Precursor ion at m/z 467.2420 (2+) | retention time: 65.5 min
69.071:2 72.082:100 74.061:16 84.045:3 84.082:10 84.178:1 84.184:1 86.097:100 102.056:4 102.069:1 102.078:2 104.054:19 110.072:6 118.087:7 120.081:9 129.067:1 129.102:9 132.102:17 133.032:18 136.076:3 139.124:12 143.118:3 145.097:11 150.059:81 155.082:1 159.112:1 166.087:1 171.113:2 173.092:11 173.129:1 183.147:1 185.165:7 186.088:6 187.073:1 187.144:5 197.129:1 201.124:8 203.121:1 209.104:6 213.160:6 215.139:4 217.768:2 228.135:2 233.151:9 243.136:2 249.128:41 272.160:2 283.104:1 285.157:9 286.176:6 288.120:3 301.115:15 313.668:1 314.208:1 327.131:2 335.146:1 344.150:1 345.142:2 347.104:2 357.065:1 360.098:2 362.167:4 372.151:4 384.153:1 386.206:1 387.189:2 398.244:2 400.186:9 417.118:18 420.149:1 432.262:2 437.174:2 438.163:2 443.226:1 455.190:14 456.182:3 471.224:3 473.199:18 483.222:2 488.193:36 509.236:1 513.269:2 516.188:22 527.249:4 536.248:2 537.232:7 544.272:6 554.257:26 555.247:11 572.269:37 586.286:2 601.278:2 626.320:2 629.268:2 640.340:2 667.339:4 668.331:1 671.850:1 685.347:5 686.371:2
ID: TADGQVIVM (99%)
Modifications: none; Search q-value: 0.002; From protein: Tubby-related protein 4 (TULP4, Q9NRJ4); Position in protein: 186-194; Residues whose order the peaks leave open: T1-A2
Peak assignments: Imm-L/I 86.097, Imm-V 72.082, y1 150.059, y2 249.128, b6 572.269, b6-H2O 554.257, Imm-M 104.054, b5 473.199, a1 74.061, internal DGQ 301.115, b5-H2O 455.190, b2 173.092, b6-NH3 555.247, a2 145.097, internal DGQV 400.186, internal GQV 285.157, internal VI-CO 185.165, internal GQ 186.088, internal VI 213.160, a6 544.272, b7 685.347, internal ADGQ 372.151, b7-H2O 667.339, b3 288.120, Imm-Q-NH3 84.045, b4-H2O 327.131, b4 345.142, internal QV 228.135, internal GQVI 398.244, b7-NH3 668.331, internal AD 187.073, b2-H2O 155.082

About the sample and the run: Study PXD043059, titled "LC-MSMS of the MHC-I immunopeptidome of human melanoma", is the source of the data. Derived from Homo sapiens. Conditions of this sample: extract: MHC class I immunoprecipitated peptides. These are peptides measured without any protease digest. Analysis was carried out on orbitrap.